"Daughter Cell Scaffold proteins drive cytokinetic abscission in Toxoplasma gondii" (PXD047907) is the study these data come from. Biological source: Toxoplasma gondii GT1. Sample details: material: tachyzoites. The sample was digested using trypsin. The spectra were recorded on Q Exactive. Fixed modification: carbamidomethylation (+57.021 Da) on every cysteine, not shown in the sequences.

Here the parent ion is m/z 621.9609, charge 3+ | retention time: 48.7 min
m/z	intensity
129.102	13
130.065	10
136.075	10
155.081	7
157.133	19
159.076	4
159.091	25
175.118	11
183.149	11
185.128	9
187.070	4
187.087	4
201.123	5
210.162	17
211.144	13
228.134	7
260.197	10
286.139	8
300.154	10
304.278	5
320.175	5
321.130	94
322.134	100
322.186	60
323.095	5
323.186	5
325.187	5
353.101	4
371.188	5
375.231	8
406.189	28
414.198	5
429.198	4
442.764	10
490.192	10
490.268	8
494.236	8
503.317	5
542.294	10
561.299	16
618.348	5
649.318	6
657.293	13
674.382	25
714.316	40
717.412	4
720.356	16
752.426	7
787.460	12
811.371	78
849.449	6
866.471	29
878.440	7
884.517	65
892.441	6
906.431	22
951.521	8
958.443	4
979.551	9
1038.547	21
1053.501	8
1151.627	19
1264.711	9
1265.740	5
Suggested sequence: KYDLEAWFPGYGDFR
Match probability: 99%
Calculated mass: 1862.8628 Da | Precursor mass error: -1.0 ppm | Share of listed intensity explained: 34% | Backbone bonds with an ion: 9 of 14 | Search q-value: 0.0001 | Protein: serine--tRNA ligase (TGGT1_251690, S7WG10) | Location: 372-386 | Organism: Toxoplasma gondii | Order not fixed by the main ion series: K1-E5, G12-D13
Ion assignments:
mz,ion
136.075,imm Y
159.091,imm W
175.118,y1
322.186,y2
406.189,y7++
429.198,int DLEA
490.192,int PGYGD
494.236,y4
649.318,b5
657.293,y5
714.316,y6
720.356,b6
811.371,y7
878.440,a7
906.431,b7
958.443,y8
1053.501,b8
Probably co-isolated: LADAVQIISYAVDKDLK [z=3] - b2 185.128, y2 260.197, b3 300.154, y4 503.317, y5 618.348, y6 717.412, y9 1038.547, y10 1151.627, y11 1264.711